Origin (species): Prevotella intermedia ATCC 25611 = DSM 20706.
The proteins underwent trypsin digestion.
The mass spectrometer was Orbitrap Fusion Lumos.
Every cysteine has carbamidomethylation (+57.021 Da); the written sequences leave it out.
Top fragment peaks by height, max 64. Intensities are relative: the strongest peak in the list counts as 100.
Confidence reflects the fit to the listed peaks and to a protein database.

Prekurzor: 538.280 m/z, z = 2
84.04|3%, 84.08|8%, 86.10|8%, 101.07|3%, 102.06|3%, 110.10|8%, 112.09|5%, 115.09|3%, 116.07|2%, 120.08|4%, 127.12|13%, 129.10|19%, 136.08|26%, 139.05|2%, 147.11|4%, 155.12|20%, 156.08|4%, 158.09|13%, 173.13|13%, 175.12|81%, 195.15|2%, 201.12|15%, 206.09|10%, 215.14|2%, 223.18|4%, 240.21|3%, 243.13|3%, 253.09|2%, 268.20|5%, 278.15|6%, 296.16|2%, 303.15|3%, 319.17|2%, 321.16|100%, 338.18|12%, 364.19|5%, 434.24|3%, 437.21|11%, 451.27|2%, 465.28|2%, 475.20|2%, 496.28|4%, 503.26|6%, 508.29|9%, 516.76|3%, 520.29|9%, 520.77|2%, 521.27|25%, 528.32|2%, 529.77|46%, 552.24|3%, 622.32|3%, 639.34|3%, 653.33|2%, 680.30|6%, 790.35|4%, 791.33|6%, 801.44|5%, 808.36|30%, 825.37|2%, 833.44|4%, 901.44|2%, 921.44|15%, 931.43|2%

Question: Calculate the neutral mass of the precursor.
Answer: Using (m/z − 1.00728) × 2, the mass is 1074.545 Da.

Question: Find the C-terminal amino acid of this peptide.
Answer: R, that is, arginine.

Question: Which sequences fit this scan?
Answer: [Delta:H(2)C(2)]-KIQQDFDR
Assignment confidence: fairly high, 90%

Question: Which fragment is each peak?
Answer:
* 175.12 = y1
* 437.21 = y3
* 552.24 = y4
* 680.30 = y5
* 808.36 = y6
* 921.44 = y7
* 155.12 = b1
* 268.20 = b2
* 639.34 = b5
* 901.44 = b7
* 158.09 = y1-NH3
* 790.35 = y6-H2O
* 791.33 = y6-NH3
* 622.32 = b5-NH3
* 127.12 = a1
* 240.21 = a2
* 529.77 = parent-NH3²⁺
* 84.04 = imm Q-NH3
* 84.08 = imm K-NH3
* 86.10 = imm L/I
* 101.07 = imm Q
* 112.09 = imm R-NH3
* 120.08 = imm F

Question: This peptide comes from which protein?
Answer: Transglycosylase (CTM59_02325, A0A2M8TM29), residues 356 to 363; number of other genes with the same peptide: 12.

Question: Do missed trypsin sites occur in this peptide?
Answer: 1 missed: after K1.